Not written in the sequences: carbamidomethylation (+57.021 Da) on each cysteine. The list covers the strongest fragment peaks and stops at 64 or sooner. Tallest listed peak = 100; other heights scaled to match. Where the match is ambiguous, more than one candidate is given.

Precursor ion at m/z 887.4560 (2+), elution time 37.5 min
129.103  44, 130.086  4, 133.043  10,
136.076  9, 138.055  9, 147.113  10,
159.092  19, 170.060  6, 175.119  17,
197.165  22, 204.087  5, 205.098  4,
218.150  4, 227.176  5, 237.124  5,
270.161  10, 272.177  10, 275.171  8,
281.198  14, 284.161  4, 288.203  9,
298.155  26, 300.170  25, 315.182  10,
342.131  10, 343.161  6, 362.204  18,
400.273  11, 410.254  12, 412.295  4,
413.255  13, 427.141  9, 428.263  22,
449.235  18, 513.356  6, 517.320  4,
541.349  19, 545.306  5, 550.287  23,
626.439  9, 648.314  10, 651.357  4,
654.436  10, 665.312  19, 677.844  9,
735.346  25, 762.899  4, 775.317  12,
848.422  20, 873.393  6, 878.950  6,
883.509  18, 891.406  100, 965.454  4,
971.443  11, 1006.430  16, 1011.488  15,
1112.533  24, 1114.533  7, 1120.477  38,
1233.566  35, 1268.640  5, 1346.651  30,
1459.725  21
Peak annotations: 147.113: y1 +K, 218.150: y2 +A, 275.171: y3 +G, 362.204: y4 +S, 449.235: y5 +S, 550.287: y6 +T, 665.312: y7 +D, 891.406: y9 +PE, 1006.430: y10 +D, 1120.477: y11 +N, 1233.566: y12 +L, 1346.651: y13 +L, 1459.725: y14 +L, 315.182: b2 +KW, 428.263: b3 +L, 541.349: b4 +L, 654.436: b5 +L, 883.509: b7 +ND, 129.103: y1-18, 130.086: y1-17, 873.393: y9-18, 298.155: b2-17, 410.254: b3-18, 400.273: a3, 513.356: a4, 626.439: a5, 878.950: precursor-17^2+, 227.176: internal LL, 272.177: internal WL-28, 300.170: internal WL, 342.131: internal DPE, 343.161: internal LND, 413.255: internal WLL, 159.092: imm. W
Proposed peptide: KWLLLNDPEDTSSGAK (99%)
Molecular formula: C78H124N20O27
Explained intensity: 68%
Bonds covered: 13 of 15
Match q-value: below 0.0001
From protein: Myoferlin (Myof, Q69ZN7)
Neutral mass: 1772.897 Da
Residues whose order the peaks leave open: K1-W2, P8-E9

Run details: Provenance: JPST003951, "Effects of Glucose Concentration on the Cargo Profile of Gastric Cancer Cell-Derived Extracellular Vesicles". Sampled organism(s): Mus musculus. The sample: strain: GAN-KP gastric cancer cells; material: extracellular vesicles from conditioned medium. Digested with trypsin. Run on Q Exactive.